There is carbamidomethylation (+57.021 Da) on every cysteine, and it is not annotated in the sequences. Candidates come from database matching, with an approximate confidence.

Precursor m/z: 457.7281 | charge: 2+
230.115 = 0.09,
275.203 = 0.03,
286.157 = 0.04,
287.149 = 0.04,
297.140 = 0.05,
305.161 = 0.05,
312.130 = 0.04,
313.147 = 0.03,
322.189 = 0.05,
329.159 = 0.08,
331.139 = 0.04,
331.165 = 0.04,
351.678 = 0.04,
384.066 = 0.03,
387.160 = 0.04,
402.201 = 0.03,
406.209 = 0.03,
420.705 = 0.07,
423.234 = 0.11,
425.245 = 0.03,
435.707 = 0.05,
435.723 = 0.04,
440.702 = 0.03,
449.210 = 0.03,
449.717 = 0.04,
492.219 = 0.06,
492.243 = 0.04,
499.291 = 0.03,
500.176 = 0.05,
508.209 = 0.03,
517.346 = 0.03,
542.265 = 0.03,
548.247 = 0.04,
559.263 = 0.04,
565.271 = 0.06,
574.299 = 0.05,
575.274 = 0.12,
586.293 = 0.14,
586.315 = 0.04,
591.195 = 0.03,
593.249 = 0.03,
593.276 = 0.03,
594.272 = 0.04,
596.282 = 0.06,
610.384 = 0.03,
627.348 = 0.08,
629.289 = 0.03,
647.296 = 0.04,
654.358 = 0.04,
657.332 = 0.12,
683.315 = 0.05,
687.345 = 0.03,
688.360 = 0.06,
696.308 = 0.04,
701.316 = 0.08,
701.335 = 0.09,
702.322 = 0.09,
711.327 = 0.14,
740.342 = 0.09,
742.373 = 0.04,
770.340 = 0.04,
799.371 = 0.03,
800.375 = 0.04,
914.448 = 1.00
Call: GRDYTFR (0.99)
PTMs: none | Formula: C40H59N13O12 | Precursor mass error: +1.1 ppm | Share of listed intensity explained: 47% | Bond coverage: 5 of 6 | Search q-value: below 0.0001 | Taxon: Caulobacter vibrioides | Order not fixed by the main ion series: G1-R2
Annotation:
297.140,b5++
305.161,y2-NH3
312.130,b3-NH3
322.189,y2
329.159,b3
406.209,y3-NH3
420.705,y6-NH3++
423.234,y3
449.210,precursor-NH3++
492.219,b4
565.271,a5
586.293,y4
593.276,b5
683.315,y5-H2O
701.316,y5
740.342,b6
914.448,precursor

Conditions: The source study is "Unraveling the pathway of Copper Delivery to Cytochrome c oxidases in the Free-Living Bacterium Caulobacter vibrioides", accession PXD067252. The sample under study is from Caulobacter vibrioides NA1000. The sample: strain: NA1000; material: whole cells. Cleaved with trypsin. The spectra were recorded on timsTOF Pro.